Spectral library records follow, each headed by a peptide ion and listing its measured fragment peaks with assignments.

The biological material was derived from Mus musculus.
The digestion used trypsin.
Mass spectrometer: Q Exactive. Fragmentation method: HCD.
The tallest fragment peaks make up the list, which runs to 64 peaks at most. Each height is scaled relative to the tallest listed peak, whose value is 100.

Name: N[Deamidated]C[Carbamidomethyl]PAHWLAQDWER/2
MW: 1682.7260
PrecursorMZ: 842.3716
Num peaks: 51
132.851 2
133.060 15
164.079 3
175.119 19 y1
179.048 3
248.070 5 a2
276.064 20 b2
282.108 3
296.149 3 internal HW-CO
306.156 19 internal PAH
319.915 3
324.145 4 internal HW
373.118 3 b3
423.176 3
444.156 4 b4
466.182 3
490.241 43 y3
492.232 11 internal PAHW
553.221 10 a5
558.025 3
564.186 3 b5-NH3
581.217 20 b5
582.213 4
605.262 9 y4
607.028 2
620.796 38 y9(2+)
656.313 4 y10(2+)
661.308 10
673.212 3
696.336 3
704.841 63 y11(2+)
733.326 15 y5
767.293 13 b6
775.860 3
776.341 10 y12-NH3(2+)
776.845 11 y12-NH3(2+) M+1
784.859 30 y12(2+)
804.364 43 y6
833.362 3 prec-H2O(2+)
833.862 10 prec-NH3(2+)
880.377 12 b7
917.448 67 y7
919.443 10
951.405 5 b8
1103.525 100 y8
1194.497 4 b10
1195.494 4 b10 M+1
1240.584 30 y9
1311.614 6 y10
1408.660 21
1409.686 16
Match confidence: 0.99

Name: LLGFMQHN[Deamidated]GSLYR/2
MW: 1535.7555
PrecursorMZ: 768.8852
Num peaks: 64
136.076 100 imm(Y)
157.097 20
175.119 25 y1
183.113 7 internal SL-H2O
199.181 30 a2
201.123 27 internal SL
227.175 14 b2
233.092 12
251.103 13
272.124 12
279.097 32
284.197 28 b3
318.092 6
318.182 6 internal LGF
336.118 44
360.200 15
372.199 15
389.182 22
403.272 14 a4
407.192 15
424.207 13 y7(2+)
431.265 7 b4
455.133 12
479.230 14 y8-H2O(2+)
519.271 12
554.203 7
595.320 65 y5
627.293 13 y10(2+)
633.280 6
649.311 11
655.800 55 y11(2+)
664.342 13
710.347 82 y6
712.344 32 y12(2+)
734.369 22
759.336 12
759.867 7
790.408 11
819.362 13
824.934 12
825.433 26
826.439 30
827.428 7 b7
847.408 58 y7
883.454 19
923.418 6
942.448 14 b8
962.476 18
962.958 27
963.466 53
963.963 69
975.468 27 y8
1021.418 15
1045.493 32
1088.505 17
1089.009 35
1092.516 7
1106.507 38 y9
1146.526 21
1203.542 14
1204.041 35
1221.539 15
1254.071 17
1310.589 44 y11
Match confidence: 0.99

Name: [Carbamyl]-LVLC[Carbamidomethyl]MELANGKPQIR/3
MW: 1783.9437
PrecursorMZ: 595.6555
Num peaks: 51
131.118 7
133.042 7 imm(C(cam))
157.097 99 b1
175.118 7 y1
185.165 33 internal VL-CO
213.159 16 internal VL
216.080 13
232.678 3
246.126 5 internal LC[Carbamidomethyl]-CO
256.165 78 b2
261.090 14 internal ME
264.083 8 internal C[Carbamidomethyl]M-CO
274.123 24 internal LC[Carbamidomethyl]
278.670 3
292.079 22 internal C[Carbamidomethyl]M
356.070 3
357.069 7
358.067 4
369.248 6 b3
373.191 13 internal VLC[Carbamidomethyl]
374.175 6 internal MEL
406.738 5 y7(2+)
421.119 37 internal C[Carbamidomethyl]ME
474.624 4
477.982 4
498.801 17 y9(2+)
506.206 4
513.314 100 y4
534.205 24 internal LC[Carbamidomethyl]ME
563.323 7 y10(2+)
605.246 16
620.334 6 y11-NH3(2+)
628.844 37 y11(2+)
641.414 6 y5
698.430 40 y6
699.858 4 y12-H2O(2+)
700.346 16 y12-NH3(2+)
708.859 49 y12(2+)
709.360 53 y12(2+) M+1
756.892 4 y13-NH3(2+)
765.401 61 y13(2+)
773.381 5
795.460 5
812.470 45 y7
814.935 15 y14(2+)
866.483 5 y8-NH3
883.512 77 y8
996.600 35 y9
1125.641 37 y10
1256.671 16 y11
1744.632 4
Match confidence: 0.85

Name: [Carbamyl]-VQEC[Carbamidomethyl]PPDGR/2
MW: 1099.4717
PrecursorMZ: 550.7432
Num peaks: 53
133.042 9 imm(C(cam))
143.081 11 b1
151.272 2
156.077 2
175.118 4 y1
198.612 2
211.108 3
213.087 4 internal PD
220.072 2
228.134 13
230.114 2 internal QE-CO
232.140 36 y2
240.097 3 internal QE-H2O
241.083 3
252.110 2
254.113 3 b2-NH3
258.109 14 internal QE
271.140 29 b2
288.202 2
290.080 2 internal EC[Carbamidomethyl]
338.182 3
347.167 2 y3
351.155 3 y6(2+)
357.177 10
383.158 2 b3-NH3
400.134 4
400.184 11 b3
401.111 8
418.138 4 internal QEC[Carbamidomethyl]
444.222 10 y4
470.700 18 y8-H2O(2+)
474.268 6
491.782 2
495.193 3
495.709 3
504.714 2
509.792 4
523.262 8 y5-H2O
524.251 4 y5-NH3
541.273 100 y5
603.315 2
610.289 2
632.761 2
650.512 2
701.304 43 y6
717.352 6
723.304 7
812.336 2 y7-H2O
830.347 48 y7
838.399 2
941.386 7 y8-NH3
942.374 3
958.402 4 y8
Match confidence: 0.90